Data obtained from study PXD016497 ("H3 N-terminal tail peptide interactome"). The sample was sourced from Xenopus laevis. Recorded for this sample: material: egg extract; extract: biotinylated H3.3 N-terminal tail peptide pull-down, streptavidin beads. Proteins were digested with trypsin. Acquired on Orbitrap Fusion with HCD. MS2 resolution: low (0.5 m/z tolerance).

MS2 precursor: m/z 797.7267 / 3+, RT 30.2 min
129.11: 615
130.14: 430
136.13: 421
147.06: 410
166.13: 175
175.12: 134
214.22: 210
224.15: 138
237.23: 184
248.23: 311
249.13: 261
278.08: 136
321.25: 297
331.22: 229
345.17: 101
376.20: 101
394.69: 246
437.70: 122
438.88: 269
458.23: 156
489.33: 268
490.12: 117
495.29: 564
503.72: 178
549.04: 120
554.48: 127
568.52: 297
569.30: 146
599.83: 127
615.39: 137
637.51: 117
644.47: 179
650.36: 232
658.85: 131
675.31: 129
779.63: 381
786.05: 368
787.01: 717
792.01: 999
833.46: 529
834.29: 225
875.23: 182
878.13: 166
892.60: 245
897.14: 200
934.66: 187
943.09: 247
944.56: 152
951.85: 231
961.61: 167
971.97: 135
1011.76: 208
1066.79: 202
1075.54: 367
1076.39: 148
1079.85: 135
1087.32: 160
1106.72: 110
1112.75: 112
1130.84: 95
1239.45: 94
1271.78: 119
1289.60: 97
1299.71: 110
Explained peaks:
- y1 +K, 147.06
- y2 +T, 248.23
- y3 +Q, 376.20
- y4 +L, 489.33
- y7 +SQE, 833.46
- y8 +Q, 961.61
- y16++, 1011.76
- b8++, 503.72
- b10++ +FY, 658.85
- b12++ +NQ, 779.63
- b15++ +SQE, 951.85
- y1-H2O, 129.11
- b2-H2O, 224.15
- b9-H2O++, 568.52
- a2, 214.22
- y15++ or b15-H2O++, 943.09
- y9 or y17++, 1075.54
- precursor-H2O+++, 792.01
- imm. Y, 136.13
- y7 iso1, 834.29
Call: QLQHDRDLFYNQSQELQTK
P(correct): 99%
Bonds covered: 9 of 18 | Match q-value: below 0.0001 | Measured neutral mass: 2390.158 Da | Residues whose order the peaks leave open: Q1-Q3, H4-L8, F9-Y10, S13-E15